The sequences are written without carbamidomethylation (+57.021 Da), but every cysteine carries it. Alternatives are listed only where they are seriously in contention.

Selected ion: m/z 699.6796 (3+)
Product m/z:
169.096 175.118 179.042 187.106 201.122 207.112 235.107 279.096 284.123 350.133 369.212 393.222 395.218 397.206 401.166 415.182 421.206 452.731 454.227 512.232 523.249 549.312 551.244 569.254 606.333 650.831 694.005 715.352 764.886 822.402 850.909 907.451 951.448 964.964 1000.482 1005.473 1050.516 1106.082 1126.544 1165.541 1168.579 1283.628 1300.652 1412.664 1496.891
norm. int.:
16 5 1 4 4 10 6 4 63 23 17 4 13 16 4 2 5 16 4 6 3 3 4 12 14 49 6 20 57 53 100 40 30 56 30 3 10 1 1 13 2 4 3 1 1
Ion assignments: y1 at 175.118, y7++ at 395.218, y8++ at 452.731, y12 at 1300.652, y12++ at 650.831, y13++ at 715.352, y14++ at 764.886, y15++ at 822.402, y16++ at 850.909, y17++ at 907.451, y18++ at 964.964, y19++ at 1000.482, b2 at 169.096, b3 at 284.123, b4 at 397.206, b5 at 454.227, b6 at 569.254, y12-NH3 at 1283.628, y13-NH3 at 1412.664, b6-H2O at 551.244, a4 at 369.212, p-NH3+++ at 694.005, DLGD internal at 401.166, LADD internal at 415.182, PLADD internal at 512.232
Sequence: PADLGDVEPLADDTASQARR
Est. probability: 99%
Mods: none
Mass error: +1.7 ppm
Matched intensity: 81%
Protein's organism: Mycolicibacterium smegmatis
Neutral mass: 2096.017 Da
Order not shown by the fragments: P9-D12, T14-R19

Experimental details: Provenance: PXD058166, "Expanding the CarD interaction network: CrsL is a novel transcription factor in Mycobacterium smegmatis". Sample origin: Mycolicibacterium smegmatis. Experimental condition: material: cells; genotype: CarD-FLAG; treatment: anhydrotetracycline induction; dose: 1 ng/mL anhydrotetracycline; time: stationary phase (24 h); medium: Middlebrook 7H9 with 0.2% glycerol and 0.05% Tween 80; extract: anti-FLAG immunoprecipitation eluate. Digested with trypsin. The spectra come from Orbitrap Fusion Lumos, and fragmentation was by HCD.